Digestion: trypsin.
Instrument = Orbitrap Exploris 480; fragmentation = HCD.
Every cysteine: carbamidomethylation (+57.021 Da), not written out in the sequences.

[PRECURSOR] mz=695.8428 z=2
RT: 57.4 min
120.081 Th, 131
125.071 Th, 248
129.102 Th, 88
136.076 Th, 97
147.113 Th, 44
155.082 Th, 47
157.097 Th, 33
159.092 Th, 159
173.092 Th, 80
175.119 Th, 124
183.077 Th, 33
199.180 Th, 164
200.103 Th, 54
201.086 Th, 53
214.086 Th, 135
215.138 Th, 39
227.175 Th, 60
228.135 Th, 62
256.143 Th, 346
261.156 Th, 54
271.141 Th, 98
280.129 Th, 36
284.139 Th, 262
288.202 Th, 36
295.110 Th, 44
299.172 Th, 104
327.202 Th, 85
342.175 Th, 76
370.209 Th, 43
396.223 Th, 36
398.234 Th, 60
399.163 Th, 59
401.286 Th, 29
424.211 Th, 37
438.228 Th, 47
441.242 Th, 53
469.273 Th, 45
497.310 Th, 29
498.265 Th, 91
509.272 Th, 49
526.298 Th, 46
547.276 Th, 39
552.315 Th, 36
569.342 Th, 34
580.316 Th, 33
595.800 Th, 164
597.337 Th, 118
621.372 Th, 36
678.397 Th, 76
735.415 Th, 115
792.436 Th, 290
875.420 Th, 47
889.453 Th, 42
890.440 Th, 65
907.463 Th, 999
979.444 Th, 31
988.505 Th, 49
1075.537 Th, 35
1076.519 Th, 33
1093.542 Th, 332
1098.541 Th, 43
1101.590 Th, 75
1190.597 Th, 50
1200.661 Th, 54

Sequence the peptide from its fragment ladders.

Precursor m/z = 695.8428, charge = 2+, neutral mass = 1389.671 Da.

y ladder from the C-terminus, baseline water + proton = 19.018:
y1 175.119: +156.101 = R
y2 288.202: +113.083 = L/I
y3 401.286: +113.084 = L/I
y5 621.372: +220.086 = a gap, perhaps G + Y
y6 678.397: +57.025 = G
y7 735.415: +57.018 = G
y8 792.436: +57.021 = G
y9 907.463: +115.027 = a gap consistent with D
y10 1093.542: +186.079 = W
y11 1190.597: +97.055 = P
Difference between MH+ and the last y ion: 200.08 = a gap, perhaps A + E

These singly charged ions give only part of the sequence: (200.08 Da)PW(115.027 Da)GGG(220.086 Da)LLR. L is written for L/I.

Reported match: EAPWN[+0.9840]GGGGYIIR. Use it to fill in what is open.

Gap 200.08 -> EA (200.080)
Gap 115.027 -> N[+0.9840] (115.027)
Gap 220.086 -> GY (220.085)
Whole peptide: calculated 1389.668 Da, measured 1389.671.

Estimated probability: 99%
Peak identities: 175.119 = y1 +R | 288.202 = y2 +I | 401.286 = y3 +I | 621.372 = y5 +GY | 678.397 = y6 +G | 735.415 = y7 +G | 792.436 = y8 +G | 907.463 = y9 +N[+0.9840] | 1093.542 = y10 +W | 547.276 = y10++ | 1190.597 = y11 +P | 595.800 = y11++ | 201.086 = b2 +EA | 890.440 = y9-NH3 | 1076.519 = y10-NH3 | 183.077 = b2-H2O | 280.129 = b3-H2O | 173.092 = a2 | 199.180 = int II-CO | 227.175 = int II | 256.143 = int PW-CO | 284.139 = int PW | 399.163 = int PWN[+0.9840] | 136.076 = immonium Y | 159.092 = immonium W